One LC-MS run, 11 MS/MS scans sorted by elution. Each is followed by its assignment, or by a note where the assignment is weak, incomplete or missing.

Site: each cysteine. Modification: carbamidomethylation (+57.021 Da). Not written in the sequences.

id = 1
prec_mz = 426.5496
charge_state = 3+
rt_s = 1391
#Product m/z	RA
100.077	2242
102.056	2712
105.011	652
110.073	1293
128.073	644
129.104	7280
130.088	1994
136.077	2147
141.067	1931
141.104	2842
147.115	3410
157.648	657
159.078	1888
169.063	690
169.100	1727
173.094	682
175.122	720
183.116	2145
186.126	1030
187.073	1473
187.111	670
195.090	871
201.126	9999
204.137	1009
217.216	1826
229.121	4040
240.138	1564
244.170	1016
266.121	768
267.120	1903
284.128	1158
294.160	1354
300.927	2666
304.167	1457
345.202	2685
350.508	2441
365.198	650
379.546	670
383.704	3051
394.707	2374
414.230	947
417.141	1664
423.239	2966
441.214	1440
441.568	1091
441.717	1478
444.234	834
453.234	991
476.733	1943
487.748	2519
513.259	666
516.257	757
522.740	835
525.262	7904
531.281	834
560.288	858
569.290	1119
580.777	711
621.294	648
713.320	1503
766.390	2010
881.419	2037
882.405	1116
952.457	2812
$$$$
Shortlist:
* VEPAN[+0.9840]NREYGK | 0.98
Formula: C54H84N16O20
Precursor error: +17.3 ppm
Bonds covered: 6 of 10
Taxon: Carnobacterium maltaromaticum
Order not fixed by the main ion series: V1-E2, N6-Y9
Annotated peaks: a2 (201.126); y9²⁺ (525.262); y1-H2O (129.104); b2 (229.121); y1 (147.115); y6²⁺ (383.704); y8 (952.457); E immonium (102.056); y9³⁺ (350.508); Y immonium (136.077); y7 (881.419); y6 (766.390); y1-NH3 (130.088); y8²⁺ (476.733); y7²⁺ M+1 (441.717); y7²⁺ (441.214); internal PAN[+0.9840] (284.128); y2-H2O (186.126); y2 (204.137); y9-H2O²⁺ (516.257); y10-H2O²⁺ (580.777); y2-NH3 (187.111)

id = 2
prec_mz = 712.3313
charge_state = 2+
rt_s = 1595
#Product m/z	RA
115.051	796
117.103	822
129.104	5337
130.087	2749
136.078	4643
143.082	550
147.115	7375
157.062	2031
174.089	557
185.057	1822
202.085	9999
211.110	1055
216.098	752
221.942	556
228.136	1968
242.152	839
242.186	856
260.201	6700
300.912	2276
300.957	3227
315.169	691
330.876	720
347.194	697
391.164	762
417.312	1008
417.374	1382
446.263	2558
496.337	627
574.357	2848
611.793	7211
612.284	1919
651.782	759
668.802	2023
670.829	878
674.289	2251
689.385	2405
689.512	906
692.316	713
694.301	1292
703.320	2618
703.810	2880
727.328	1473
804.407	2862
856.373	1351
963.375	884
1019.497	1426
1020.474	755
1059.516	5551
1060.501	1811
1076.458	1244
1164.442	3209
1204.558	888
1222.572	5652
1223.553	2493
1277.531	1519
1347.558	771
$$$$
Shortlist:
* SNYDGTN[-17.0265]DKGEIK | 0.70
Annotated peaks: b2 (202.085); y1 (147.115); y11²⁺ (611.793); y2 (260.201); y11 (1222.572); y10 (1059.516); y1-H2O (129.104); Y immonium (136.078); b11 (1164.442); prec-NH3²⁺ (703.810); y5 (574.357); y1-NH3 (130.087); prec-H2O²⁺ (703.320); y4 (446.263); y6 (689.385); y12²⁺ (668.802); b2-NH3 (185.057); b12 (1277.531); y11-H2O (1204.558); y2-H2O (242.186); internal KGE (315.169); a2 (174.089)

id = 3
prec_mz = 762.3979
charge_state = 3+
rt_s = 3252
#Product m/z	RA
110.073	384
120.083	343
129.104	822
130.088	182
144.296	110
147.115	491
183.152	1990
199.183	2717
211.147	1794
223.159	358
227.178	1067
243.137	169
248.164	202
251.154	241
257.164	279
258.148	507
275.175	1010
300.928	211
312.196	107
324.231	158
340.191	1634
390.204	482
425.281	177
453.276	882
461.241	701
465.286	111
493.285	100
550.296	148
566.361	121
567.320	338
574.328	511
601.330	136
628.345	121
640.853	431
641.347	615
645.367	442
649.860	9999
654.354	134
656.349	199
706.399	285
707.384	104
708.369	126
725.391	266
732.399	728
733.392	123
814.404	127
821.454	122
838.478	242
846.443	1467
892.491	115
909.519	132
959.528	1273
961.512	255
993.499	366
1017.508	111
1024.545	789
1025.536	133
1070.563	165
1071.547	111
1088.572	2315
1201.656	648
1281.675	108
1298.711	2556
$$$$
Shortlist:
* HIELYPDFFKPYDAEAVTK with an M+2 precursor | 0.90
Formula: C109H155N23O31
Bonds covered: 8 of 18
Taxon: Carnobacterium maltaromaticum
Order not fixed by the main ion series: H1-I2, E3-L4, P6-D7, F8-K10, P11-Y12, D13-V17
Annotated peaks: y1-H2O (129.104); y1 (147.115); H immonium (110.073); y9 (993.499); a2 (223.159); F immonium (120.083); b2 (251.154); y2 (248.164); b5 (656.349); y1-NH3 (130.088); y6-NH3 (601.330); y14²⁺ (814.404); y12²⁺ (708.369); y7 (733.392); a4 (465.286); b4 (493.285)

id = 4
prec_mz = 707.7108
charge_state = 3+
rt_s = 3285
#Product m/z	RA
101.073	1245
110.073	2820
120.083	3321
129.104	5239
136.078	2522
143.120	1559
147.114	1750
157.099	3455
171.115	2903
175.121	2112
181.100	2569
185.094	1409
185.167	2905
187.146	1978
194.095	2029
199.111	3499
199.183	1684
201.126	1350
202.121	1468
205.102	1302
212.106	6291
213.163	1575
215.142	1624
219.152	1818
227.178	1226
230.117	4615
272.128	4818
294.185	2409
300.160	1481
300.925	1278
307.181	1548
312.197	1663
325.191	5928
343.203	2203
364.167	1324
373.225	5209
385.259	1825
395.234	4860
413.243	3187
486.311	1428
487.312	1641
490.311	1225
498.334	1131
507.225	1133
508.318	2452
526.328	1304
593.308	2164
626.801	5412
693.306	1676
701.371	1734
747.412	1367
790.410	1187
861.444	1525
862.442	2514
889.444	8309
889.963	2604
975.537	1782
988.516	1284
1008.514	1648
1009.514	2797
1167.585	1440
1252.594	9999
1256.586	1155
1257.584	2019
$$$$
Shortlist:
* QTIPTITIPEHPVWGMGDK with an M+1 precursor | 0.90
Formula: C96H150N24O28S
Bonds covered: 7 of 18
Taxon: Carnobacterium maltaromaticum
Order not fixed by the main ion series: Q1-T2, P4-T5, I6-I8, P9-V13, G15-D18
Annotated peaks: y11 (1252.594); b2-H2O (212.106); b3-H2O (325.191); y11²⁺ (626.801); y1-H2O (129.104); b2 (230.117); internal TIPT (413.243); H immonium (110.073); internal TIP-H2O (294.185); b3 (343.203); y16³⁺ (593.308); y1 (147.114); prec-H2O³⁺ (701.371); y6 (693.306); internal TIP (312.197); a2 (202.121); internal PEH (364.167); internal PTITI (526.328); a1 (101.073); y14²⁺ (790.410); y5 (507.225)

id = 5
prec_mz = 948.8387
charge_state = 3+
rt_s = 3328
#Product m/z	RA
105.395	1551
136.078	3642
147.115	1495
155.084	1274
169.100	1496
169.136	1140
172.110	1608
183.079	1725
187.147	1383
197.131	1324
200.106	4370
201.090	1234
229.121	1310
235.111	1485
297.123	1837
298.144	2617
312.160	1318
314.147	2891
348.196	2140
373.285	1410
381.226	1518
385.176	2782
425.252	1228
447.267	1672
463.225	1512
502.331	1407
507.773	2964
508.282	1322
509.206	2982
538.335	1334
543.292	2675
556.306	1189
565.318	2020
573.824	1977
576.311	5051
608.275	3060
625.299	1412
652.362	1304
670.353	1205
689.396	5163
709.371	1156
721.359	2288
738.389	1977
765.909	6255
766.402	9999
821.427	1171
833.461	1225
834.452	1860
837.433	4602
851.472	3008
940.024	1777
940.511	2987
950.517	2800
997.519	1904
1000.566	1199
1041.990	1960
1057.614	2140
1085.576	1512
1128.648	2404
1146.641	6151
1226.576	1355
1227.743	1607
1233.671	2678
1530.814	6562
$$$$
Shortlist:
* QANPDVLIYAVEPAESPVLAGGSPSPHK with an M+1 precursor | 0.99
Formula: C127H199N33O41
Bonds covered: 15 of 27
Taxon: Carnobacterium maltaromaticum
Order not fixed by the main ion series: Q1-A2, P4-V6, Y9-A10, V11-E12, P13-E15, P17-V18, A20-G21, G22-S23, P24-S25, P26-H27
Annotated peaks: y16 (1530.814); y16²⁺ (765.909); y12 (1146.641); y9 (837.433); b2 (200.106); Y immonium (136.078); b6-NH3 (608.275); b8 (851.472); b5-NH3 (509.206); b3 (314.147); y10 (950.517); internal PAES (385.176); y13 (1233.671); internal EPA (298.144); b7-NH3 (721.359); internal IYA (348.196); y5 (565.318); y12²⁺ (573.824); b7 (738.389); b9-NH3 (997.519); b8-NH3 (834.452); b3-NH3 (297.123); b2-NH3 (183.079); internal IYAV (447.267); a2 (172.110); y3 (381.226); internal YAVE (463.225); b10 (1085.576); internal PA (169.100); y1 (147.115); internal YA (235.111); b6 (625.299); internal PV (197.131); internal PDV (312.160); internal VE (229.121); internal AE (201.090); b8-H2O (833.461); y17-H2O²⁺ (821.427); y7 (709.371); internal PV-CO (169.136)

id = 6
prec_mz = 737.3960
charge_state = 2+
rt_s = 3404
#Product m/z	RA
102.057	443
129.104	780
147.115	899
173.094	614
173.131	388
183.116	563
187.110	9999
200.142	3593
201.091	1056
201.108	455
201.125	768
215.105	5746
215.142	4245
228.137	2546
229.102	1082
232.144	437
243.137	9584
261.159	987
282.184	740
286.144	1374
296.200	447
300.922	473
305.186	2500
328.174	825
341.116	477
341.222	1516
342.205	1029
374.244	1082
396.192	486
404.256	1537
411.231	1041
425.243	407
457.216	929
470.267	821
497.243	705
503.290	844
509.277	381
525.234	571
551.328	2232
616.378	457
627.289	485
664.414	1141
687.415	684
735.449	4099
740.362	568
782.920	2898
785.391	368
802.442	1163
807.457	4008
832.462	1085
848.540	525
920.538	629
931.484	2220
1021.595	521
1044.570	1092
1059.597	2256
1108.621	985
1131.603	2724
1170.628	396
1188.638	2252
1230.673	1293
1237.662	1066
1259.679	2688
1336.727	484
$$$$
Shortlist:
* DVAEN[-17.0265]GGIALFVGTK | 0.70
Annotated peaks: a2 (187.110); b2 (215.105); y7 (735.449); y13 (1259.679); internal GGI (228.137); y3 (305.186); y11 (1059.597); y12 (1188.638); y5 (551.328); y4 (404.256); b3 (286.144); y6 (664.414); y1 (147.115); y1-H2O (129.104); y8 (848.540); internal EN[-17.0265]GG (341.116); E immonium (102.057); y12-H2O (1170.628)

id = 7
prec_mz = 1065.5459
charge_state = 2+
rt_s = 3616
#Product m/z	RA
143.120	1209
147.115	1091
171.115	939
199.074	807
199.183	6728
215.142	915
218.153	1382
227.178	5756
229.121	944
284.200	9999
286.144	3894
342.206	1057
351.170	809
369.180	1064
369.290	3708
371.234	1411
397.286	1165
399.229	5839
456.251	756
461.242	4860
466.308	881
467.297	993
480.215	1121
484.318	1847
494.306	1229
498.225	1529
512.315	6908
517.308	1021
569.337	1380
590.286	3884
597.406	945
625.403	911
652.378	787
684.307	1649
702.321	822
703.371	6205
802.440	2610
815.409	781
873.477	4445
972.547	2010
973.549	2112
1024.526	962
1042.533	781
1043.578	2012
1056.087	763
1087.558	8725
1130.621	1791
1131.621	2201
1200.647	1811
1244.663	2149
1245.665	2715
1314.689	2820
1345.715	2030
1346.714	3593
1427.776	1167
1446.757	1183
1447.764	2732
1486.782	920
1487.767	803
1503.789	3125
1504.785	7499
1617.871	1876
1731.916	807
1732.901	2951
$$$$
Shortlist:
* EIGSEWLNLPDMQVEQIK with an M+1 precursor | 0.90
Formula: C94H149N23O31S
Bonds covered: 6 of 17
Taxon: Carnobacterium maltaromaticum
Order not fixed by the main ion series: E1-W6, P10-V14, E15-I17
Annotated peaks: y9 (1087.558); y11 (1314.689); y10 (1200.647); b6-H2O (684.307); b5-H2O (498.225); y3-NH3 (371.234); y12 (1427.776); y1 (147.115); b4-H2O (369.180); y4 (517.308); b9-H2O (1024.526); a2 (215.142); b6 (702.321); b7 (815.409); b9 (1042.533)

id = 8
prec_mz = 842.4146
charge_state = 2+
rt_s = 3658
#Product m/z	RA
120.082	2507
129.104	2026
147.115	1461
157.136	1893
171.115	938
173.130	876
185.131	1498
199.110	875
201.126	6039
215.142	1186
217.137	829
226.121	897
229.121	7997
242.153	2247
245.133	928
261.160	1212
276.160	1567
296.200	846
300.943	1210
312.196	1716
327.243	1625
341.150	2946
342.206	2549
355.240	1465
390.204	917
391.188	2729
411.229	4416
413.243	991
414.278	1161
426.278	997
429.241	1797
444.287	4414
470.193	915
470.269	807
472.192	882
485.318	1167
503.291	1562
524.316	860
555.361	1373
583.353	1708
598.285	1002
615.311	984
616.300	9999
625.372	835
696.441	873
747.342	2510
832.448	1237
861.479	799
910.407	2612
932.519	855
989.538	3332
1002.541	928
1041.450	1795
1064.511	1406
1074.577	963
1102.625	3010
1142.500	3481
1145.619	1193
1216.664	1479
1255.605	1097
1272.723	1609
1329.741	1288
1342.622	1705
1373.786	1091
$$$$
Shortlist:
* DLLSLTMYMPQN[+0.9840]EK | 0.80
* DLLSLTMYMPQ[+0.9840]NEK | 0.20
The peaks do not settle the modification site.
Taxon: Carnobacterium maltaromaticum
Annotated peaks (top candidate): y5 (616.300); b2 (229.121); a2 (201.126); b4-H2O (411.229); y9 (1142.500); internal PQN[+0.9840] (341.150); y3 (391.188); y7 (910.407); b3 (342.206); y6 (747.342); y1-H2O (129.104); b4 (429.241); y8 (1041.450); y11 (1342.622); y2 (276.160); y1 (147.115); internal LT (215.142); y5-H2O (598.285); internal PQN[+0.9840]E (470.193); internal PQ (226.121); internal MPQN[+0.9840] (472.192); b5-H2O (524.316); b6-H2O (625.372)

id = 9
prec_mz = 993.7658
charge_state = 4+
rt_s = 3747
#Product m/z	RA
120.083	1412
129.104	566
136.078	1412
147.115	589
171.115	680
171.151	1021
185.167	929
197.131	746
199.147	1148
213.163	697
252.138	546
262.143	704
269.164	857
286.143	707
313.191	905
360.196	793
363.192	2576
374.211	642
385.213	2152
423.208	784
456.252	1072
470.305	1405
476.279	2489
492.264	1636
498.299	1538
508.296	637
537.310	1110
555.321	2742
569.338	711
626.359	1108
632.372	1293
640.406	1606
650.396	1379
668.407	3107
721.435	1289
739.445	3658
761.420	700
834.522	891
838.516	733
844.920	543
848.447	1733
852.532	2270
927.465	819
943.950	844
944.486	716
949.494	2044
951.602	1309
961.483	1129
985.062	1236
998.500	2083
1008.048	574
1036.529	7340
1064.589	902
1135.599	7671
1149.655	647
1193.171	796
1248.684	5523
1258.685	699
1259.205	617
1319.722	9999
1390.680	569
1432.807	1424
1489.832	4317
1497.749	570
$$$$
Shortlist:
* VVNPETAAQYSYMMSGIIENASEISKGEKPVTDLGIK with an M+2 precursor | 0.55
Annotated peaks: Y immonium (136.078); b2 (199.147); a2 (171.151); b3 (313.191); y20²⁺ (1064.589); y23²⁺ (1193.171); y24²⁺ (1258.685); y22²⁺ (1149.655); y1 (147.115); y19²⁺ (1008.048); y1-H2O (129.104)

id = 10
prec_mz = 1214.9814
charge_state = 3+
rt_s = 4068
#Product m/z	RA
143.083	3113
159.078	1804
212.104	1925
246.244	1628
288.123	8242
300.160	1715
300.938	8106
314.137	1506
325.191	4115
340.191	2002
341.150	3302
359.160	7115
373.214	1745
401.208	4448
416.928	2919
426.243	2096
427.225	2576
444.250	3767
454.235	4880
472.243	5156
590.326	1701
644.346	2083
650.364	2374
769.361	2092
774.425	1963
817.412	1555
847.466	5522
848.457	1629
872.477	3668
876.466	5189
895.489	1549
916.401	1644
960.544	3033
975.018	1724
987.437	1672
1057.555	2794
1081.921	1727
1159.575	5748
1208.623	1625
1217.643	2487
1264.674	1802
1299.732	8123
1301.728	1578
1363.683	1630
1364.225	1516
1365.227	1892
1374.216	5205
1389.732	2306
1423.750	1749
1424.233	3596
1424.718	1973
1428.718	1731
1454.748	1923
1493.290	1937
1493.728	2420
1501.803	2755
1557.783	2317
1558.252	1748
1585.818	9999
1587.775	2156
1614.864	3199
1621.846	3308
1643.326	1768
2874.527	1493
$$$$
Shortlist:
* TGEIAPDLVSQVENELGFPVFIKPAN[+0.9840]QGSSVGVSR | 0.85
Formula: C161H256N42O54
Precursor error: +17.7 ppm
Bonds covered: 11 of 34
Taxon: Carnobacterium maltaromaticum
Order not fixed by the main ion series: T1-G2, P6-L8, S10-F18, P19-V20, F21-I22, P24-N26, Q27-R35
Annotated peaks: b3 (288.123); y12 (1159.575); y26²⁺ (1374.216); y9 (876.466); b5 (472.243); b5-H2O (454.235); b4 (401.208); a5 (444.250); y17²⁺ (872.477); y31²⁺ (1621.846); y13²⁺ (644.346); y15²⁺ (774.425); y26-H2O²⁺ (1365.227); b2 (159.078); y27²⁺ (1423.750); a4 (373.214); internal GEI (300.160); y23-NH3²⁺ (1208.623)

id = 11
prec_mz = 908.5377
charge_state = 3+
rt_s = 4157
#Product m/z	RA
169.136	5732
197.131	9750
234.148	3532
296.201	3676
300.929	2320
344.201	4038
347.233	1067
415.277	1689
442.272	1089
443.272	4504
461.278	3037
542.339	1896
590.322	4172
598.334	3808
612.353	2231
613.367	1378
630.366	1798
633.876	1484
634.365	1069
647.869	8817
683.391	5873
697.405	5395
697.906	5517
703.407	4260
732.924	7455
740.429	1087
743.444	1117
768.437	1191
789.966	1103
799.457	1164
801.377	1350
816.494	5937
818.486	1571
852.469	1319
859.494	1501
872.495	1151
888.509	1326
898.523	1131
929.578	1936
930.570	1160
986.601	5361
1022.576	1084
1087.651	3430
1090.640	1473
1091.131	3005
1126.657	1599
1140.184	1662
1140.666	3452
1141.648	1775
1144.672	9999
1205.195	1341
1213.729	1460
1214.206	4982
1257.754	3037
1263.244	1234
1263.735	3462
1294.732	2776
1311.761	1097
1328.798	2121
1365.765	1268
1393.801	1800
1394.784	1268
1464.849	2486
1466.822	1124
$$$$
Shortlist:
* VPVFVAERPLDAVALGTGILLENISK with an M+2 precursor | 0.99
Formula: C125H209N31O36
Bonds covered: 20 of 25
Taxon: Carnobacterium maltaromaticum
Order not fixed by the main ion series: A6-R8, P9-D11, S25-K26
Annotated peaks: y11 (1144.672); b2 (197.131); b12²⁺ (647.869); b14²⁺ (732.924); y7 (816.494); a2 (169.136); b13²⁺ M+1 (697.906); b13²⁺ (697.405); y9 (986.601); b4 (443.272); y6 (703.407); y5 (590.322); internal PVF (344.201); b3 (296.201); y2 (234.148); y24²⁺ M+1 (1263.735); y10 (1087.651); y4 (461.278); y12 (1257.754); b12 (1294.732); b14 (1464.849); b11²⁺ (612.353); y13 (1328.798); y8 (929.578); b5 (542.339); b13 (1393.801); a4 (415.277); y11-H2O (1126.657); b17-H2O²⁺ (859.494); y21²⁺ (1090.640); y23-NH3²⁺ (1205.195); y24²⁺ (1263.244); b8 (898.523); y25²⁺ (1311.761); y3 (347.233)

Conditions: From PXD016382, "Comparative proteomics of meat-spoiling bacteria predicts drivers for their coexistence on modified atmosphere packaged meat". Experimental condition: material: bacterial cells; medium: meat simulation medium; time: exponential growth phase. The proteins underwent trypsin digestion. The measurements used Q Exactive HF-X as the mass spectrometer and HCD for fragmentation.